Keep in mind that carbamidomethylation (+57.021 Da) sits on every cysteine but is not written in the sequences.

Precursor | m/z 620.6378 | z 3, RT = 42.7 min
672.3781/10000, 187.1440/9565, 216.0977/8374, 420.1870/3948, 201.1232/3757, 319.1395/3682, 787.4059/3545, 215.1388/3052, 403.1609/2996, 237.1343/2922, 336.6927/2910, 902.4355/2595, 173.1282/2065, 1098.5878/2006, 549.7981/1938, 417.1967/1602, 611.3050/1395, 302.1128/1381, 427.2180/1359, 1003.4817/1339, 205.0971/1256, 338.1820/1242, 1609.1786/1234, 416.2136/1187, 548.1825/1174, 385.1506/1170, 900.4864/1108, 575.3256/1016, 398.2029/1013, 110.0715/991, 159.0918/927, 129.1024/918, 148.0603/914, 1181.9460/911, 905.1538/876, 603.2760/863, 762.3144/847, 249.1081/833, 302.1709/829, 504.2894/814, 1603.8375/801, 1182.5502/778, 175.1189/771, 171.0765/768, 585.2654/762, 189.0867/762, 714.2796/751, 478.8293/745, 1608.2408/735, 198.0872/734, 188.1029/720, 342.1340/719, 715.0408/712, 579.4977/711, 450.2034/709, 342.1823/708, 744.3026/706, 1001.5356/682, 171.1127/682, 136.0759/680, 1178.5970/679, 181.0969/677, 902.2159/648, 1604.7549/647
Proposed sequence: TLTSDEDPTIDPASK(gg)R, probability 0.99
Mods: a diglycine remnant of ubiquitin on K15 | Molecular formula: C76H126N22O32 | Cleavages seen: 9 of 15 | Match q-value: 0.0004 | Residues the ladder does not order: T1-L2, T3-D7, S14-K15
Labelled peaks:
672.3781,y(5)
187.1440,a(2)
787.4059,y(6)
215.1388,b(2)
336.6927,y(5)²⁺
1098.5878,y(9)
549.7981,y(9)²⁺
417.1967,int(LTSD)
427.2180,int(DPTI)
900.4864,y(7)
575.3256,y(4)
762.3144,b(7)
302.1709,int(LTS)
504.2894,y(3)
175.1189,y(1)
744.3026,b(7)-H2O
1001.5356,y(8)

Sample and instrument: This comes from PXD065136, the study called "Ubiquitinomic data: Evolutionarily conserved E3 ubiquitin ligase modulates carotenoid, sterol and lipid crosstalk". Taxon: Phaffia rhodozyma. Recorded for this sample: strain: CBS 6938; genotype: wild type; material: cells; time: 12 h culture; extract: K-ε-GG ubiquitin remnant peptide enrichment. enzyme=trypsin. The spectra come from Q Exactive HF-X, and fragmentation was by HCD.